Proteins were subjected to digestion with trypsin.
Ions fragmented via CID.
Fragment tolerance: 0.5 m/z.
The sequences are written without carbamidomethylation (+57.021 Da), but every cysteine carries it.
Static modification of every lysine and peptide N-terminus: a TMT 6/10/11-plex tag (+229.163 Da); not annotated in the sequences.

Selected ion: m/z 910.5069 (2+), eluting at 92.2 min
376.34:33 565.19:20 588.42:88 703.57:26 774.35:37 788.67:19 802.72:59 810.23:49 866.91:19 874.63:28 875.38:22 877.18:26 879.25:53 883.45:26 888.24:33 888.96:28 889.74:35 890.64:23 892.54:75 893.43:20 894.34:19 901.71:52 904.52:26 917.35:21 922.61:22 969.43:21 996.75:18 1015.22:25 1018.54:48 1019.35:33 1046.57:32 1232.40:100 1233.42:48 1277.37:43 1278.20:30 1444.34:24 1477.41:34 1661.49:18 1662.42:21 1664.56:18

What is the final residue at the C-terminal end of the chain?
It is lysine (K).

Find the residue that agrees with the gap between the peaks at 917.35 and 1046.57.
The separation is 129.22, consistent with glutamate (E) at residue mass 129.04.

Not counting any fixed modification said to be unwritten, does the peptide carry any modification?
None to report.

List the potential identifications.
1) LSLGSDDEADLVK: 0.99

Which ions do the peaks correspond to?
376.34 -> y(1); 588.42 -> y(3); 703.57 -> y(4); 774.35 -> y(5); 901.71 -> precursor-H2O++; 917.35 -> b(7); 1018.54 -> y(7); 1019.35 -> y(7) 13C; 1046.57 -> b(8); 1232.40 -> b(10); 1233.42 -> b(10) 13C; 1277.37 -> y(10); 1278.20 -> y(10) 13C; 1477.41 -> y(12)